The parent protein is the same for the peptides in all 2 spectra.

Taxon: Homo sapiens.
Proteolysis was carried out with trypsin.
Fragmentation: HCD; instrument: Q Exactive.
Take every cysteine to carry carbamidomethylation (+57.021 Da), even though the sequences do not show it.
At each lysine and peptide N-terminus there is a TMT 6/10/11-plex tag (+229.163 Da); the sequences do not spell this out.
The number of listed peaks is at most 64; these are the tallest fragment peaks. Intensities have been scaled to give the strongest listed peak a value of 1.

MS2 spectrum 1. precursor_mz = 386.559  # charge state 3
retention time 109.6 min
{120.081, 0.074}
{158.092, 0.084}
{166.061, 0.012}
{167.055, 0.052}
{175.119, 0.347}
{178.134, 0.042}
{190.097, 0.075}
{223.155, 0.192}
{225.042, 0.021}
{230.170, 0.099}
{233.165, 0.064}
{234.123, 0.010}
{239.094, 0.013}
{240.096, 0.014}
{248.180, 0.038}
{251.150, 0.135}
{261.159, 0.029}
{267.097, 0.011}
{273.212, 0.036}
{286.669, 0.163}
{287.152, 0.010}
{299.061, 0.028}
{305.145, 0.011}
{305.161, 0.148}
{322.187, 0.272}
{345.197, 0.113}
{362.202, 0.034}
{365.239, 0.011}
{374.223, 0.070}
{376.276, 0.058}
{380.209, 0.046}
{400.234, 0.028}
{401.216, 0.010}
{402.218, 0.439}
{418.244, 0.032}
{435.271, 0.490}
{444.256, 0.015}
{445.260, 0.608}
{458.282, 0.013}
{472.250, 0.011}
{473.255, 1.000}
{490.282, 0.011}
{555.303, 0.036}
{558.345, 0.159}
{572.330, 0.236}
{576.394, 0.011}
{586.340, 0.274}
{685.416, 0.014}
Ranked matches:
1) N(+0.98)GAIHIFR (prob. 99%)
Identified fragments: 473.255 is b_3; 445.260 is a_3; 435.271 is y_3; 402.218 is b_2; 175.119 is y_1; 586.340 is b_4; 322.187 is y_2; 572.330 is y_4; 223.155 is internal IH-CO; 286.669 is y_4 2+; 558.345 is a_4; 305.161 is y_2-NH3; 251.150 is internal IH; 345.197 is b_1; 230.170 is tag ion; 158.092 is y_1-NH3; 120.081 is F immonium; 374.223 is a_2; 233.165 is internal IF-CO; 555.303 is y_4-NH3; 362.202 is b_5 2+; 418.244 is y_3-NH3; 261.159 is internal IF; 685.416 is y_5

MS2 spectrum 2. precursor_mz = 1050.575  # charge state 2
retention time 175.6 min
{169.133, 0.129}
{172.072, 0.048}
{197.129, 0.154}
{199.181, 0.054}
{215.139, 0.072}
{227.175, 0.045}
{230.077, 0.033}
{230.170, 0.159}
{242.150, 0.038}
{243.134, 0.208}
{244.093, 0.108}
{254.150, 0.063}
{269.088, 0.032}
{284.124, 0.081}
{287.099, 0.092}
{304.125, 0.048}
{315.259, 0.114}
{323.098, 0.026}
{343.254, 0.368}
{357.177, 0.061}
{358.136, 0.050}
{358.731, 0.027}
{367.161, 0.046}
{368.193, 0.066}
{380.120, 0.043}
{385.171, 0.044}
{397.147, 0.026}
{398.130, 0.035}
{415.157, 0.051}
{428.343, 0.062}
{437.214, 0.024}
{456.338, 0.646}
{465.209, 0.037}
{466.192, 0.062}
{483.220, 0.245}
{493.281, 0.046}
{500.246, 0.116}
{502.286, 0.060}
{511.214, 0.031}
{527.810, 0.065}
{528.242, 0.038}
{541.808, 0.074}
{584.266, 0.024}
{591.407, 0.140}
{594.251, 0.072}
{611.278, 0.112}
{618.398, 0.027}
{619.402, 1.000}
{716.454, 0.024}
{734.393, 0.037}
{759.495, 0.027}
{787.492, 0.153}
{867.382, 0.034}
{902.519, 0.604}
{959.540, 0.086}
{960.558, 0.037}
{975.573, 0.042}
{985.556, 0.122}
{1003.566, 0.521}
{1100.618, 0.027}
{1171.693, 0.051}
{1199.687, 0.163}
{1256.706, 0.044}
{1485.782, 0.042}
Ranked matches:
1) LLYPADTPVGNDQLLEI (prob. 99%)
Identified fragments: 619.402 is b_3; 456.338 is b_2; 902.519 is b_6; 1003.566 is b_7; 343.254 is b_1; 483.220 is internal PVGND; 243.134 is y_2-H2O; 1199.687 is b_9; 230.170 is tag ion; 197.129 is internal PV; 787.492 is b_5; 591.407 is a_3; 169.133 is internal PV-CO; 985.556 is b_7-H2O; 315.259 is a_1; 611.278 is internal PVGNDQ; 244.093 is internal DQ; 287.099 is internal GND; 284.124 is internal PAD; 368.193 is internal PVGN; 254.150 is internal PVG; 428.343 is a_2; 357.177 is internal DQL; 199.181 is internal LL-CO; 1171.693 is a_9; 415.157 is internal GNDQ; 358.136 is internal NDQ; 172.072 is internal GN; 227.175 is internal LL; 1256.706 is b_10; 385.171 is internal PADT; 1485.782 is b_12; 975.573 is a_7; 242.150 is internal QL; 230.077 is internal ND; 1100.618 is b_8; 759.495 is a_5; 716.454 is b_4

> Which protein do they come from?
Periostin (POSTN, Q15063).

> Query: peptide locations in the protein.
NGAIHIFR (482-489), LLYPADTPVGNDQLLEI (627-643).

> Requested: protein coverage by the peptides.
25 of 836 residues, which is 3%.